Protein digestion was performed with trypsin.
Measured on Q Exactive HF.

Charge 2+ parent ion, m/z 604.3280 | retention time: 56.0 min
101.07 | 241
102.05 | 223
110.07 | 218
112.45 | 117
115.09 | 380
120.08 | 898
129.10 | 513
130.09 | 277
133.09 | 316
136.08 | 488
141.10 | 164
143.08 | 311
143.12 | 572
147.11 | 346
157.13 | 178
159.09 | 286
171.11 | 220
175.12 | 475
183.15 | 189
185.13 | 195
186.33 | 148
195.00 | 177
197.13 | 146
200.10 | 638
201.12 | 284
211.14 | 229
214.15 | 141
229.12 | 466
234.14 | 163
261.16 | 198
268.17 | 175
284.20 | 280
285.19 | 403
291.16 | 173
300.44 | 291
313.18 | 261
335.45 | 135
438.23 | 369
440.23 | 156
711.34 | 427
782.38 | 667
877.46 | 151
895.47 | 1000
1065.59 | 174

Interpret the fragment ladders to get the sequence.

The precursor is at m/z 604.3280, its charge is 2+, and its neutral mass is 1206.641 Da.

y series, read from the C-terminus, starting from water plus a proton (19.018):
y1 147.11: +128.09 = K
y2 234.14: +87.03 = S
y3 291.16: +57.02 = G
y4 438.23: +147.07 = F
y6 711.34: +273.11 = possibly S + W (order not shown)
y7 782.38: +71.04 = A
y8 895.47: +113.09 = L/I
Remainder from the last y ion to MH+: 312.18 = unidentified residues

b series, reading in from the N-terminus, initial value a proton (1.007):
b2 143.08: +142.07 = tentatively A + A
b3 200.10: +57.02 = G
b4 313.18: +113.08 = L/I

Partial sequence: (142.07 Da)GLLA(273.11 Da)FGSK. Leu and Ile weigh the same, so both are written L.

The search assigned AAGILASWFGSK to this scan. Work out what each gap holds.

142.07 = AA (calculated 142.074)
273.11 = SW (calculated 273.111)
Calculated mass 1206.640 Da; observed 1206.641 Da.

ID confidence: confident
Peak annotations: a(2) at 115.09, imm F at 120.08, y(1)-H2O at 129.10, y(1)-NH3 at 130.09, b(2) at 143.08, int. GI-CO at 143.12, y(1) at 147.11, int. LA-CO at 157.13, imm W at 159.09, int. GI at 171.11, int. LA at 185.13, b(3) at 200.10, y(2) at 234.14, int. GIL at 284.20, a(4) at 285.19, y(3) at 291.16, b(4) at 313.18, y(4) at 438.23, y(6) at 711.34, y(7) at 782.38, y(8)-H2O at 877.46, y(8) at 895.47